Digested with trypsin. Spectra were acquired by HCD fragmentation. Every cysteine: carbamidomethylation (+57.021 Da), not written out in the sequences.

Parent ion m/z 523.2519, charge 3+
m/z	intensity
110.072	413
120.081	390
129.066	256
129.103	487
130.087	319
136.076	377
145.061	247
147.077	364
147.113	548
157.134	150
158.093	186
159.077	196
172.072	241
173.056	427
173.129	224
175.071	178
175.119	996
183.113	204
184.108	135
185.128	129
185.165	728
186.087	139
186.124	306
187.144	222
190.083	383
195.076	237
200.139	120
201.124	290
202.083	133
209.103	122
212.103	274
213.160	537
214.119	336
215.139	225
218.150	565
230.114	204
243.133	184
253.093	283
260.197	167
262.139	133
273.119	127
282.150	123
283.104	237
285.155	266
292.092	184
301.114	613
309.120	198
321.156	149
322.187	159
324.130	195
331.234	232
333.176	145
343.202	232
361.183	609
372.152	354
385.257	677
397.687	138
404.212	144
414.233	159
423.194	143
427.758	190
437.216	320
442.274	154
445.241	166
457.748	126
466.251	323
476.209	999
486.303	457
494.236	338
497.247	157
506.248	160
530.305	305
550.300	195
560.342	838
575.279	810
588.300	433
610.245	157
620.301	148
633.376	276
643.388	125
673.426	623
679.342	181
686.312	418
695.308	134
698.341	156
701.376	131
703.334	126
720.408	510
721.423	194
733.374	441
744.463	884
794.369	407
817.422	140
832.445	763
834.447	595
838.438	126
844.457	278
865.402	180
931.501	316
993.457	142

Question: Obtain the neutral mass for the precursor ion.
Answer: The expression (m/z − 1.00728) × 3 evaluates to 1566.734 Da.

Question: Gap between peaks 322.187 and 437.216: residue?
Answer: A gap of 115.029 fits aspartate (D), residue mass 115.027.

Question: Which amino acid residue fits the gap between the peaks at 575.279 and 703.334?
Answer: The step is 128.055; glutamine (Q) has residue mass 128.059 and matches it.

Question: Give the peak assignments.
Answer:
* 175.119 = y(1)
* 361.183 = y(3)
* 476.209 = y(4)
* 575.279 = y(5)
* 703.334 = y(6)
* 185.128 = b(2)
* 322.187 = b(3)
* 437.216 = b(4)
* 550.300 = b(5)
* 679.342 = b(6)
* 794.369 = b(7)
* 397.687 = b(7)(2+)
* 865.402 = b(8)
* 993.457 = b(9)
* 158.093 = y(1)-NH3
* 273.119 = y(2)-NH3
* 686.312 = y(6)-NH3
* 157.134 = a(2)
* 324.130 = internal-AHD
* 110.072 = immonium H

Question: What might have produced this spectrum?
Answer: LAHDLEDAQVDADR, probability 0.99
Probably co-isolated: NPNSFTPIR (2+), giving b(2) 212.103, y(3) 385.257, y(4) 486.303, y(5) 633.376, y(6) 720.408, y(7) 834.447, y(8) 931.501